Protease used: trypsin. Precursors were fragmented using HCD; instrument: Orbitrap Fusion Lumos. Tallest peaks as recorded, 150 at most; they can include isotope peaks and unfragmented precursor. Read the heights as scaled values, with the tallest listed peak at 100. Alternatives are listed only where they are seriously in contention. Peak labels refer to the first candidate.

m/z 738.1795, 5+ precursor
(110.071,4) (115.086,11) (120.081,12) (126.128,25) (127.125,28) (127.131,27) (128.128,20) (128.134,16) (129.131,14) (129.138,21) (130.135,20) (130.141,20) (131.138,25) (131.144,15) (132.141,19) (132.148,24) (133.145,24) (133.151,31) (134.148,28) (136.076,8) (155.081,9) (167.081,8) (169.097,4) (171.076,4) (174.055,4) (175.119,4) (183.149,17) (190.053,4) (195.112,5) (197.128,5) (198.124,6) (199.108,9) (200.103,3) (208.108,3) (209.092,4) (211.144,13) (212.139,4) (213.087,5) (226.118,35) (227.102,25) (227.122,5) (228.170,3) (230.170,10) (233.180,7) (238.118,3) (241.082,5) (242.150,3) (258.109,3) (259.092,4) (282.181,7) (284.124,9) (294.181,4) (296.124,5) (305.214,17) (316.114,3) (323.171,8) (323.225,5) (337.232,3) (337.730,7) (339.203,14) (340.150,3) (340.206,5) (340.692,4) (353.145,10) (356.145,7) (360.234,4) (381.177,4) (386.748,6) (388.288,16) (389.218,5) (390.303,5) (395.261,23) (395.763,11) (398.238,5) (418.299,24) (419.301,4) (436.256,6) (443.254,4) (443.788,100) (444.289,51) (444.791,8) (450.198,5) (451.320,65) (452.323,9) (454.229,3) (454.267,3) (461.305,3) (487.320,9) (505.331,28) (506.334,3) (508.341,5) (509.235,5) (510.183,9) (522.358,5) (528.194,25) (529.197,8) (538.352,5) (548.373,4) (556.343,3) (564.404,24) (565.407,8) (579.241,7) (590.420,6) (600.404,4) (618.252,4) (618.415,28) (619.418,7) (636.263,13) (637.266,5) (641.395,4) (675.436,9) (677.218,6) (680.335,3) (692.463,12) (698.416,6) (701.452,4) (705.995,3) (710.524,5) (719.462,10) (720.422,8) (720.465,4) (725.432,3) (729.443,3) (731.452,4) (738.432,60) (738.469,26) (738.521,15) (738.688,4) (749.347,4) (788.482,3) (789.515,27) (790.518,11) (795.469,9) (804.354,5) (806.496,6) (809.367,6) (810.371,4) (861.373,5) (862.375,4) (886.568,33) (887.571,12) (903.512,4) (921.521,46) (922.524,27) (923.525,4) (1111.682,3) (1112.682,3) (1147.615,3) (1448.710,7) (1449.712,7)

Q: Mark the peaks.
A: [(126.128, "reporter ion"), (127.125, "reporter ion"), (127.131, "reporter ion"), (128.128, "reporter ion"), (128.134, "reporter ion"), (129.131, "reporter ion"), (129.138, "reporter ion"), (130.135, "reporter ion"), (130.141, "reporter ion"), (131.138, "reporter ion"), (131.144, "reporter ion"), (132.141, "reporter ion"), (132.148, "reporter ion"), (133.145, "reporter ion"), (133.151, "reporter ion"), (134.148, "reporter ion"), (155.081, "internal GP"), (183.149, "internal PL-CO"), (195.112, "internal PP"), (198.124, "internal PQ-CO"), (199.108, "internal PE-CO"), (209.092, "internal PE-H2O"), (211.144, "internal PL"), (213.087, "internal DP"), (226.118, "internal PQ"), (227.102, "internal PE"), (227.122, "internal PQ M+1"), (241.082, "internal EE-H2O"), (242.150, "internal QL"), (259.092, "internal EE"), (282.181, "internal PLA"), (284.124, "internal GPE"), (305.214, "cleaved tag"), (316.114, "internal EEG"), (323.171, "internal PQP"), (339.203, "internal PQL"), (340.206, "internal PQL M+1"), (356.145, "internal PEE"), (381.177, "internal PGEP"), (386.748, "y4-NH3++"), (390.303, "a1"), (395.261, "y4++"), (395.763, "y4++ M+1"), (418.299, "b1"), (419.301, "b1 M+1"), (436.256, "internal PPQL"), (443.788, "y5++"), (444.289, "y5++ M+1"), (444.791, "y5++ M+2"), (451.320, "y1"), (452.323, "y1 M+1"), (487.320, "b2-H2O"), (505.331, "b2"), (506.334, "b2 M+1"), (509.235, "internal PGEPQ"), (528.194, "internal PEEGD"), (529.197, "internal PEEGD M+1"), (556.343, "y7++"), (564.404, "y2"), (565.407, "y2 M+1"), (590.420, "a3"), (600.404, "b3-H2O"), (618.415, "b3"), (619.418, "b3 M+1"), (675.436, "y3-NH3"), (677.218, "internal PES(ph)PGE"), (692.463, "y3"), (701.452, "b4-H2O"), (719.462, "b4"), (720.465, "b4 M+1"), (788.482, "b5-H2O"), (789.515, "y4"), (790.518, "y4 M+1"), (806.496, "b5"), (886.568, "y5"), (887.571, "y5 M+1"), (903.512, "b6-H2O"), (921.521, "b6"), (922.524, "b6 M+1"), (923.525, "b6 M+2"), (1111.682, "y7"), (1112.682, "y7 M+1"), (1147.615, "b8"), (1448.710, "b11"), (1449.712, "b11 M+1")]

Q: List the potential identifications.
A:
  (tmtpro)-LSLTSDPEEGDPLALGPES(ph)PGEPQPPQLK(tmtpro) (confidence 0.99)

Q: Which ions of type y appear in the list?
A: y1, y2, y3, y4, y5 and y7.

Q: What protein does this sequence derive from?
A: FK506-binding protein 15 (FKBP15, Q5T1M5), residues 1096 to 1124.

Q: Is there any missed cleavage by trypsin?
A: No.